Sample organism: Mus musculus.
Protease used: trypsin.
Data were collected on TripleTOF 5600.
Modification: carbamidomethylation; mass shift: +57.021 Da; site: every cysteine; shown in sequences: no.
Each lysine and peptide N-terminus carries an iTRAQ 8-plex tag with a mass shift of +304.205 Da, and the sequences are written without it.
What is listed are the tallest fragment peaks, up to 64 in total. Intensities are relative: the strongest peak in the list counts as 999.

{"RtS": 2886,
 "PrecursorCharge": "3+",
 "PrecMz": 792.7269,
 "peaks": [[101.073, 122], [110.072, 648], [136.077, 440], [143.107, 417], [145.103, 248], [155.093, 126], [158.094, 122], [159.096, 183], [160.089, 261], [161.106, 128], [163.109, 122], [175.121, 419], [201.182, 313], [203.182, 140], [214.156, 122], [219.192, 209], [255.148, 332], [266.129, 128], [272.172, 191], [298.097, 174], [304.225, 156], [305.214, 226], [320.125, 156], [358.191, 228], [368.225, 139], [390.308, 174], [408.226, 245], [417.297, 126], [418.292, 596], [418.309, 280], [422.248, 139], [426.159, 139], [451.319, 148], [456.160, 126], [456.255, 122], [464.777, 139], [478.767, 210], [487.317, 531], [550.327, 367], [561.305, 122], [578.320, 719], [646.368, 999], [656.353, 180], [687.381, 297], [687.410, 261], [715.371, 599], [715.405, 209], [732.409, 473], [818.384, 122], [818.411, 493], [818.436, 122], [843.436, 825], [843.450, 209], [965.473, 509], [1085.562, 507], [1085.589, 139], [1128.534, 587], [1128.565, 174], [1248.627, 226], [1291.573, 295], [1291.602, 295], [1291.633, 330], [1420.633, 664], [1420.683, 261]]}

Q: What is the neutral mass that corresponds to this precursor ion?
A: 2375.159 Da, calculated as (m/z − 1.00728) × 3.

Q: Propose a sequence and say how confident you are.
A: ICHQIEYYFGDFNLPR
Match confidence: confident, 99%

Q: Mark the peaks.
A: 646.37 is y5, 578.32 is b2, 1420.63 is y11, 110.07 is immonium H, 715.37 is b3, 418.29 is b1, 1128.53 is y9, 965.47 is y8, 1085.56 is b6, 818.41 is y7, 136.08 is immonium Y, 175.12 is y1, 550.33 is a2, 255.15 is y2-NH3, 687.38 is a3, 1291.60 is y10, 358.19 is b3++, 1248.63 is b7, 478.77 is b5++, 843.45 is b4, 272.17 is y2, 298.10 is internal-CH, 390.31 is a1, 320.13 is internal-FGD, 368.23 is y3-NH3, 158.09 is y1-NH3

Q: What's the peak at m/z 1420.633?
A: The identity of the m/z 1420.633 peak is y11: the last 11 residues (EYYFGDFNLPR), charge 1+.

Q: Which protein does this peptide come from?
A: Lupus La protein homolog (Ssb, P32067), residues 17 to 32.

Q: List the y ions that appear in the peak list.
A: y1, y2, y5, y7, y8, y9, y10 and y11.